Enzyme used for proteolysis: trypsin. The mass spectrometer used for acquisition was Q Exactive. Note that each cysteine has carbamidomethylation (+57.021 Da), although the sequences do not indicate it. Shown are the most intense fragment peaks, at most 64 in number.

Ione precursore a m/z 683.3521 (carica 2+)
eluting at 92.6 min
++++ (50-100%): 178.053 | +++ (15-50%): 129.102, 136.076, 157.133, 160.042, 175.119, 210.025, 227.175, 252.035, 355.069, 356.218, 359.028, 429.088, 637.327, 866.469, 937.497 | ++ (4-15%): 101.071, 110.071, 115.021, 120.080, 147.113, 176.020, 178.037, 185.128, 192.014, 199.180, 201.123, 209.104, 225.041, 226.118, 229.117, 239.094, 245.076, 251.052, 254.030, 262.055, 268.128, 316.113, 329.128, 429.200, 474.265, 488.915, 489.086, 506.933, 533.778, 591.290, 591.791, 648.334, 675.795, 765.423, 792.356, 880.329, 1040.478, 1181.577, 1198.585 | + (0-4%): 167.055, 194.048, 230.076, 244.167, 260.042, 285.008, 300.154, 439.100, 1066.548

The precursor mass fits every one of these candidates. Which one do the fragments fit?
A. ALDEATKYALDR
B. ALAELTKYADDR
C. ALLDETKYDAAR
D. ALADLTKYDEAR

A fits best.

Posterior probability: 99%
Peak identities:
175.119	y1 +R
474.265	y4 +ALD
637.327	y5 +Y
765.423	y6 +K
866.469	y7 +T
937.497	y8 +A
1066.548	y9 +E
533.778	y9(2+)
1181.577	y10 +D
591.290	y10(2+)
185.128	b2 +AL
300.154	b3 +D
429.200	b4 +E
157.133	a2
316.113	int(DEA)
136.076	imm. Y
591.791	y10(2+) 13C